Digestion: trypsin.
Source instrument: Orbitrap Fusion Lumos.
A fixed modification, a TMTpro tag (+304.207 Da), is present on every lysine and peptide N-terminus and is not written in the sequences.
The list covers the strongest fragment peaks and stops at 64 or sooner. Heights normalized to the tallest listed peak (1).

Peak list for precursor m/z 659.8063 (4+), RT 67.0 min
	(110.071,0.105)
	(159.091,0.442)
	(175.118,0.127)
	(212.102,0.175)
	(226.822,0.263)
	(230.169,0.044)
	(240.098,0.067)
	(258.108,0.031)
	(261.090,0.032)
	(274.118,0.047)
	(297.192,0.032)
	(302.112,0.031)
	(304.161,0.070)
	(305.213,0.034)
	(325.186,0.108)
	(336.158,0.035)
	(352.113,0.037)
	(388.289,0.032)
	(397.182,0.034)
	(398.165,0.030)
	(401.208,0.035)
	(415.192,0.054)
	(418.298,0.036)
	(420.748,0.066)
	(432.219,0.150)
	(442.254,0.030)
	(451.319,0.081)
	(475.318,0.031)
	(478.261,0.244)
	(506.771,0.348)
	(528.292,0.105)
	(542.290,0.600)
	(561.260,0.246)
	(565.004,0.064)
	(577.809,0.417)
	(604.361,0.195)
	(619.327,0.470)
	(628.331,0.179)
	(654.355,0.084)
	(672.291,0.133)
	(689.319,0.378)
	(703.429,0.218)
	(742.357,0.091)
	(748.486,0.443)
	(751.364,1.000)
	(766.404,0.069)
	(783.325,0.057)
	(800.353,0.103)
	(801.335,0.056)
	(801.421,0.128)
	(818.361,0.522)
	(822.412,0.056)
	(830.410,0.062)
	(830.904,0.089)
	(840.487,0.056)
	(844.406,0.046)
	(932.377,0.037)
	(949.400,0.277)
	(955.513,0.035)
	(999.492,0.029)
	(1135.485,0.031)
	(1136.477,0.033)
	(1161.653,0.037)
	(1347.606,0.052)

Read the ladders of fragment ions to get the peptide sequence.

The 4+ precursor ion, m/z 659.8063, has neutral mass 2635.196 Da.

We read the y series from the C-terminus, starting from water plus a proton (19.018):
y1 175.118: +156.100 = R
y2 304.161: +129.043 = E
y3 432.219: +128.058 = Q
y4 561.260: +129.041 = E
y5 689.319: +128.059 = Q
y6 818.361: +129.042 = E
y7 949.400: +131.039 = M
y8 1135.485: +186.085 = W
The whole peptide (MH+) lies 1500.72 above the last y ion, matching a gap, not read here

Series: b; read from: N-terminus; start: a proton (1.007):
b1 418.298: +417.291 = L/I with the terminal +304.21
b2 475.318: +57.020 = G
b3 604.361: +129.043 = E
b4 703.429: +99.068 = V
b5 840.487: +137.058 = H
b6 955.513: +115.026 = D

Joining the ladders at b 955.513 and y 1135.485: 546.21 = a gap, not read here

Sequence with mass gaps: LGEVHD[546.21]WMEQEQER. L = Leu or Ile.

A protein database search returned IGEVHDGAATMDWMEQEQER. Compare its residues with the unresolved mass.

546.21: GAATMD, 546.211 by calculation
Whole peptide: calculated 2635.197 Da, measured 2635.196.

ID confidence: 99%
Peak identities:
y1: 175.12
y2: 304.16
y3: 432.22
y4: 561.26
y5: 689.32
y6: 818.36
y7: 949.40
y8: 1135.49
b1: 418.30
b2: 475.32
b3: 604.36
b4: 703.43
b5: 840.49
b5^2: 420.75
b6: 955.51
b6^2: 478.26
b7^2: 506.77
b8^2: 542.29
b9^2: 577.81
b10^2: 628.33
b12^2: 751.36
b13^2: 844.41
y3-NH3: 415.19
y5-NH3: 672.29
y5-H2O^2: 336.16
y6-H2O: 800.35
y6-NH3: 801.34
y7-NH3: 932.38
b10-H2O^2: 619.33
b12-H2O^2: 742.36
int. EQ-H2O: 240.10
int. EQ: 258.11
int. ME: 261.09
int. DW-CO: 274.12
int. DW: 302.11
immonium H: 110.07
immonium W: 159.09
cleaved tag: 305.21